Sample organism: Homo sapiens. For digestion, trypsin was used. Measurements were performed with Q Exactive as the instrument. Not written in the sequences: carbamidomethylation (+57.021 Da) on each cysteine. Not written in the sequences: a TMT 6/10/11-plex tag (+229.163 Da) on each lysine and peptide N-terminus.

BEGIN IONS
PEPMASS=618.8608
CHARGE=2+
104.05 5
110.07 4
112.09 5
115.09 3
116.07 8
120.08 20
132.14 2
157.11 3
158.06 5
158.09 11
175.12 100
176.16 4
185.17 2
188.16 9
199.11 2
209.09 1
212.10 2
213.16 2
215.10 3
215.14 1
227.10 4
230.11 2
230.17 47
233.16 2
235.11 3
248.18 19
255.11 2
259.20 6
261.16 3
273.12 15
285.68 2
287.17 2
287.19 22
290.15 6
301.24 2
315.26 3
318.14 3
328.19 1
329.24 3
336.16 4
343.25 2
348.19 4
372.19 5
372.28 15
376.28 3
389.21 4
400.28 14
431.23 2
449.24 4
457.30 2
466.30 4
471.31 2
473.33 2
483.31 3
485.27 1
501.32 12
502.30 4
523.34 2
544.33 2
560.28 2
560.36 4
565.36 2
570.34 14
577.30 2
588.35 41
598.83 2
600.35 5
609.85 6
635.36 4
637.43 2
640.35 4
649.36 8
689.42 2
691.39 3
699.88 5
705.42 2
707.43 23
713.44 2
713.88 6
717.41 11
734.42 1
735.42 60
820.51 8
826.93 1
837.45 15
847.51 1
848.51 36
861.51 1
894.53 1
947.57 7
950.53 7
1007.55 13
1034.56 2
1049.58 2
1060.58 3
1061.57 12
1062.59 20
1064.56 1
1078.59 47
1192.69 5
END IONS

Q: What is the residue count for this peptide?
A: 9 residues in total.

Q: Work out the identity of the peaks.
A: 175.12 [y1], 290.15 [y2], 389.21 [y3], 502.30 [y4], 649.36 [y5], 837.45 [y7], 950.53 [y8], 287.19 [b1], 400.28 [b2], 501.32 [b3], 588.35 [b4], 735.42 [b5], 848.51 [b6], 947.57 [b7], 1062.59 [b8], 157.11 [y1-H2O], 158.09 [y1-NH3], 273.12 [y2-NH3], 372.19 [y3-NH3], 485.27 [y4-NH3], 483.31 [b3-H2O], 570.34 [b4-H2O], 717.41 [b5-H2O], 259.20 [a1], 372.28 [a2], 473.33 [a3], 560.36 [a4], 707.43 [a5], 820.51 [a6], 609.85 [precursor-H2O²⁺], 185.17 [LV-CO internal], 213.16 [LV internal], 215.10 [VD internal], 215.14 [IT internal], 233.16 [FL-CO internal], 235.11 [SF internal], 261.16 [FL internal], 318.14 [TSF-H2O internal], 328.19 [LVD internal], 336.16 [TSF internal], 348.19 [SFL internal], 449.24 [ITSF internal], 112.09 [imm(R-NH3)], 120.08 [imm(F)], 230.17 [intact tag]

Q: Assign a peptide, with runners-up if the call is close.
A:
* GITSFLVDR (99%)

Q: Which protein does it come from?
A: Short/branched chain specific acyl-CoA dehydrogenase, mitochondrial (ACADSB, P45954), residues 231 to 239.

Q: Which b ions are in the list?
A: b1, b2, b3, b4, b5, b6, b7 and b8.

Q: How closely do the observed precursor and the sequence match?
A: The computed m/z is 618.8611; the error is therefore -0.5 ppm.

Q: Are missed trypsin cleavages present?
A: There are none.